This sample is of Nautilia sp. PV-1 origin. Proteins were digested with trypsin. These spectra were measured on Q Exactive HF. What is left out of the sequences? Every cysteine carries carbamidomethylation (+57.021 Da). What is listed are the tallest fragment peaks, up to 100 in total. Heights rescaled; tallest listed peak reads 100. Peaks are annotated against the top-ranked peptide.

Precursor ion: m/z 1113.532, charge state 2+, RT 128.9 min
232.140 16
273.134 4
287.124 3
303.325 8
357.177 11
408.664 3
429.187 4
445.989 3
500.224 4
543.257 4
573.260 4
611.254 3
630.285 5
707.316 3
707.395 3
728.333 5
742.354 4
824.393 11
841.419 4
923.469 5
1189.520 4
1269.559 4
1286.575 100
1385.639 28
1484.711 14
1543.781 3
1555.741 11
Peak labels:
232.14,y2
573.26,y5
630.29,y6
1189.52,y11
1286.58,y12
1385.64,y13
1484.71,y14
1555.74,y15
357.18,b3
543.26,b4
742.35,b6
841.42,b7
1269.56,y12-17
824.39,b7-17
923.47,b8-17
429.19,int. NWQ
500.22,int. NWQA
Possible peptides:
- IENWQAVVPSTWNAGPEDGR (confidence 0.99)
Elemental formula: C98H144N28O32
Explained intensity: 86%
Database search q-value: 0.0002
Source protein: Quinone-reactive Ni/Fe-hydrogenase large chain (NAMH_0575, B9L8N3)